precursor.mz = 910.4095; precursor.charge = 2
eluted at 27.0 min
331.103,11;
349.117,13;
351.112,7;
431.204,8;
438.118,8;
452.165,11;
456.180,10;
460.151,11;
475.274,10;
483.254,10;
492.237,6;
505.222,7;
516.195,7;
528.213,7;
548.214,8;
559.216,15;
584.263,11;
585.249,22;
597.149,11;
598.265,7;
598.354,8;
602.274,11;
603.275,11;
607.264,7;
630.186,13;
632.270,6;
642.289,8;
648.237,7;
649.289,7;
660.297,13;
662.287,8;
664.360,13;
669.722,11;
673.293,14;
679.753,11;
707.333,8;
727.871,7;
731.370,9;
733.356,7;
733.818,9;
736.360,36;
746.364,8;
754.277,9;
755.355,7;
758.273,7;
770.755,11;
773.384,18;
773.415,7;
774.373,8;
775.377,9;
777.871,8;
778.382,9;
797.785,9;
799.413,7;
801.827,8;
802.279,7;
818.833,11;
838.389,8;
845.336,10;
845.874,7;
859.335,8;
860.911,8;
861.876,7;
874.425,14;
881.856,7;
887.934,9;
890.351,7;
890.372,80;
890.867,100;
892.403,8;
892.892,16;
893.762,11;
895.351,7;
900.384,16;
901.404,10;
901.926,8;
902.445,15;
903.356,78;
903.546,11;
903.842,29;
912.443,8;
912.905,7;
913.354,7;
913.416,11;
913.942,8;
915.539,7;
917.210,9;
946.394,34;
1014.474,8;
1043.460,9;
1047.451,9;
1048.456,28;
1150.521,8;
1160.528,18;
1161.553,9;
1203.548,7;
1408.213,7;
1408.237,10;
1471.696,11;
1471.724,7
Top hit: C[Carbamidomethyl]STPTLLTGDTAPEDNK - probable, 90%
Mods: carbamidomethylation on C1
Calculated mass: 1818.8306 Da
Matched intensity: 22%
Bond coverage: 7 of 16
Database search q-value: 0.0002
Precursor neutral mass: 1818.804 Da
Residues whose order the peaks leave open: C1-T3, P4-L6, G9-D10, T11-A12, E14-K17
Marked peaks: y4 = 505.22 | y5 = 602.27 | y7 = 774.37 | y9 = 946.39 | y10 = 1047.45 | y11 = 1160.53 | y14 = 1471.72 | y14 2+ = 736.36 | b3 = 349.12 | b6 = 660.30 | b7 = 773.38 | b8 = 874.43 | y5-H2O = 584.26 | y5-NH3 = 585.25 | y15-H2O 2+ = 777.87 | y15-NH3 2+ = 778.38 | b3-H2O = 331.10 | b6-H2O = 642.29 | b7-H2O = 755.36 | parent-H2O 2+ = 901.40

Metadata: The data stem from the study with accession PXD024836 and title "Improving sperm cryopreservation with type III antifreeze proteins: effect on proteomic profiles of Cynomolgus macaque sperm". Recorded for this sample: organism: Macaca fascicularis; material: sperm. Protease used: trypsin. For these measurements the instrument was timsTOF Pro.